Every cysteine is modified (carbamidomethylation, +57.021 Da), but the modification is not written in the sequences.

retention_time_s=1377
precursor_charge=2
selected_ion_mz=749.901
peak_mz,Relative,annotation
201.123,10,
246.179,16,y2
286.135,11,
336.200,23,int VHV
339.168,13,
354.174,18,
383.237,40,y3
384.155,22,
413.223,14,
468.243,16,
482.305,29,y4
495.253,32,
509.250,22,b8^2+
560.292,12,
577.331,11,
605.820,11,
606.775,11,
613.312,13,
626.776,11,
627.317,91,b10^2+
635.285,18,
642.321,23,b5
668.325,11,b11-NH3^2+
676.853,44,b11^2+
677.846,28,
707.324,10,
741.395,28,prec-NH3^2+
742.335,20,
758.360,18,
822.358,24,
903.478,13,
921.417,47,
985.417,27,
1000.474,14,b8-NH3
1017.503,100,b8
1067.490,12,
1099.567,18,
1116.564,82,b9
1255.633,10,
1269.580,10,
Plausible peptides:
- RENLEFIDVHVK (probable)
Modifications: none; Molecular formula: C67H107N19O20; Monoisotopic mass: 1497.7940 Da; Share of listed intensity explained: 53%; Bond coverage: 5 of 11; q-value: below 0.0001; Source protein: Leukocyte elastase inhibitor A (Serpinb1a, Q9D154); Protein positions: 261-272; Taxon: Mus musculus; Observed mass: 1497.787 Da
Probable second peptide in the scan: EVGNLYDM(+15.99)FHTR, 2+, precursor 749.34. Ions: 413.223 is y3 | 560.292 is y4 | 707.324 is y5 | 822.358 is y6 | 985.417 is y7

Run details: The biological material was derived from Mus musculus. The study asks how macrophage metabolism and proteome are reprogrammed in two mouse models of beta-globin disorders: Berkeley sickle cell mice (Berk-ss) and beta-thalassemia mice (Hbbth3/+). Both are compared with background C57BL6/J mice. Spleen macrophages, liver macrophages and peripheral blood mononuclear cells were profiled by metabolomics and proteomics. Digest: trypsin. Instrument | timsTOF Pro 2.